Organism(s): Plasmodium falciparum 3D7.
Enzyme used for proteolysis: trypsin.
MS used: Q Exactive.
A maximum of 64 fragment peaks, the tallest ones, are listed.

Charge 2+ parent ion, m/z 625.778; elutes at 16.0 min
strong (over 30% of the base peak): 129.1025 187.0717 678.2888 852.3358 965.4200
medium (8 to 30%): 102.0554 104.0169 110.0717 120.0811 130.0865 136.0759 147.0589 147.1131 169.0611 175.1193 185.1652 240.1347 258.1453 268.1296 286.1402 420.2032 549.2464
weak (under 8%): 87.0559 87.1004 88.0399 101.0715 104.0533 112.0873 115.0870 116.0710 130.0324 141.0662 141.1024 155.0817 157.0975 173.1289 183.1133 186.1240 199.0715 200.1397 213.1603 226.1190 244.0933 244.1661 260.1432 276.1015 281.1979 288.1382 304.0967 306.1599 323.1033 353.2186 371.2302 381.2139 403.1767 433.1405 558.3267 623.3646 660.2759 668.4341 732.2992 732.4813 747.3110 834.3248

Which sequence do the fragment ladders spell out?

A neutral mass of 1249.541 Da follows from the precursor at m/z 625.778 with charge 2+.

Reading from the C-terminal end, the y series starts at water plus a proton (19.018):
y1 175.1193: +156.1015 = R
y2 306.1599: +131.0406 = M
y3 420.2032: +114.0433 = N
y4 549.2464: +129.0432 = E
y5 678.2888: +129.0424 = E
y(n) 852.3358: +174.0470 = tentatively S + S
y(n) 965.4200: +113.0842 = L/I
Delta (MH+ - last y): 285.13 = maybe E + R, or V + W; order not shown

b series, N-terminal residue first, counted from a proton (1.007):
b(n) 187.0717: +186.0644 = maybe W, or A + D, or E + G; order not shown
b(n) 286.1402: +99.0685 = V

Combined: <186.0644>VL<174.0470>EENMR. These steps give only the mass of each gap. L is written for L/I.

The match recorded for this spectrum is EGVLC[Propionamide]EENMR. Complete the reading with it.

The gap of 186.0644 is EG, calculated 186.064.
The gap of 174.0470 is C[Propionamide], calculated 174.046.
The whole peptide comes to 1249.543 Da, against 1249.541 measured.

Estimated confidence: 0.90
Fragment matches: 852.3358 is y6+, 187.0717 is b2+, 129.1025 is GV-CO internal, 965.4200 is y7+, 678.2888 is y5+, 286.1402 is b3+, 175.1193 is y1+, 549.2464 is y4+, 169.0611 is b2-H2O+, 420.2032 is y3+, 102.0554 is a1+, 268.1296 is b3-H2O+, 258.1453 is a3+, 185.1652 is VL-CO internal, 260.1432 is LC[Propionamide]-CO internal, 87.0559 is imm N, 306.1599 is y2+, 288.1382 is LC[Propionamide] internal, 660.2759 is y5-H2O+, 304.0967 is C[Propionamide]E internal, 403.1767 is y3-NH3+, 213.1603 is VL internal, 104.0533 is imm M, 433.1405 is C[Propionamide]EE internal, 112.0873 is imm R-NH3, 834.3248 is y6-H2O+, 381.2139 is b4-H2O+, 244.0933 is EN internal, 276.1015 is C[Propionamide]E-CO internal, 157.0975 is GV internal